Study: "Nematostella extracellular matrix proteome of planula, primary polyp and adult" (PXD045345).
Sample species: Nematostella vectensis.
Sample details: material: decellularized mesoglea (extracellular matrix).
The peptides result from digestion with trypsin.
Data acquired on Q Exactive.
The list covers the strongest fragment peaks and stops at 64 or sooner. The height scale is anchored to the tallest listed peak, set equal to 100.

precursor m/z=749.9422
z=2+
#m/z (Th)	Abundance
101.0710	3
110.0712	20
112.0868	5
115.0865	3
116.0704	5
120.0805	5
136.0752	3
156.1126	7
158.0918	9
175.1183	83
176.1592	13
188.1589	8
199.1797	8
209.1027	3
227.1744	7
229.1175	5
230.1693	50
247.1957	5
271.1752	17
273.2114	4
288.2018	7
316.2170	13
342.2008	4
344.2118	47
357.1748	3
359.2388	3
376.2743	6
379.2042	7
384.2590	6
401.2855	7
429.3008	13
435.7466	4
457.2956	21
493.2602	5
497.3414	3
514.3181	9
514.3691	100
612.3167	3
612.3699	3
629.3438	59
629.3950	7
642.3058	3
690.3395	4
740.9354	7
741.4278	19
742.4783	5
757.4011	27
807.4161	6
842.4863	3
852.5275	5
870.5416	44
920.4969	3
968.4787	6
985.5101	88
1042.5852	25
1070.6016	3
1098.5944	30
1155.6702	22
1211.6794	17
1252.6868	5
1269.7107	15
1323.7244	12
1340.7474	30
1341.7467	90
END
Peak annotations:
175.1183,y1 +R
288.2018,y2 +L
401.2855,y3 +L
514.3691,y4 +L
629.3950,y5 +D
742.4783,y6 +L
870.5416,y7 +Q
1042.5852,y9 +GD
1155.6702,y10 +L
344.2118,b1 +[TMT6plex]-N
457.2956,b2 +L
514.3181,b3 +G
629.3438,b4 +D
757.4011,b5 +Q
985.5101,b7 +LD
1098.5944,b8 +L
1211.6794,b9 +L
158.0918,y1-NH3
271.1752,y2-NH3
384.2590,y3-NH3
497.3414,y4-NH3
612.3699,y5-NH3
852.5275,y7-H2O
612.3167,b4-NH3
968.4787,b7-NH3
316.2170,a1
429.3008,a2
1070.6016,a8
740.9354,parent-H2O(2+)
741.4278,parent-NH3(2+)
199.1797,internal LL-CO
227.1744,internal LL
229.1175,internal LD
342.2008,internal LDL
357.1748,internal DQL
101.0710,Imm-Q
112.0868,Imm-R-NH3
230.1693,tag ion
Shortlist:
- [TMT6plex]-NLGDQLDLLLR - 99%
Monoisotopic mass: 1497.8718 Da
Mass error: -1.3 ppm
Explained intensity: 74%
Backbone bonds with an ion: 10 of 10
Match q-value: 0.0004
Protein: Importin 9 (NEMVEDRAFT_v1g106835, A7S6X2)
Neutral mass: 1497.870 Da
Residues whose order the peaks leave open: none